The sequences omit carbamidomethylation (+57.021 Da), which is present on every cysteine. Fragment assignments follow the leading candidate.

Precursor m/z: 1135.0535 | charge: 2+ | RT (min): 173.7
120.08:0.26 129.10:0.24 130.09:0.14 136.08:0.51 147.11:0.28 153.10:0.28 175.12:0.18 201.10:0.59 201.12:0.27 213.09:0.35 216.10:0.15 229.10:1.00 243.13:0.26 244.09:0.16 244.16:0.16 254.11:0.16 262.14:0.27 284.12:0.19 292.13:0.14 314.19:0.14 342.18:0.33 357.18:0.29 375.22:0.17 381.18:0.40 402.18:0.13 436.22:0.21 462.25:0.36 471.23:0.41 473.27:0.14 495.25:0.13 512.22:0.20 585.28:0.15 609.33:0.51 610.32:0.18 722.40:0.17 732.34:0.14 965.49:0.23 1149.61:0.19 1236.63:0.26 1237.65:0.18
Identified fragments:
147.11,y1 +K
262.14,y2 +D
375.22,y3 +L
462.25,y4 +S
609.33,y5 +F
722.40,y6 +I
965.49,y8 +EN
1149.61,y10 +AI
1236.63,y11 +S
129.10,y1-H2O
130.09,y1-NH3
610.32,y11-NH3^2
213.09,b2-H2O
284.12,b3-H2O
381.18,b4-H2O
512.22,b5-H2O
342.18,internal PMI
357.18,internal IEN
471.23,internal PMIE
732.34,internal PMIENF
120.08,imm F
Matches:
1. ETAPMIENFSAIENIFSLDK: good, 90%
Elemental formula: C101H157N23O34S; Theoretical neutral mass: 2268.0984 Da; Intensity explained: 53%; Backbone bonds with an ion: 9 of 19; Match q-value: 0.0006

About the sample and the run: The study covers Candida albicans and Proteus mirabilis HI4320. Recorded for this sample: strain: HI4320; medium: KBM cell culture medium; treatment: none (unconditioned medium); time: 5 h. Digestion enzyme: trypsin. The measurements were made on Q Exactive HF.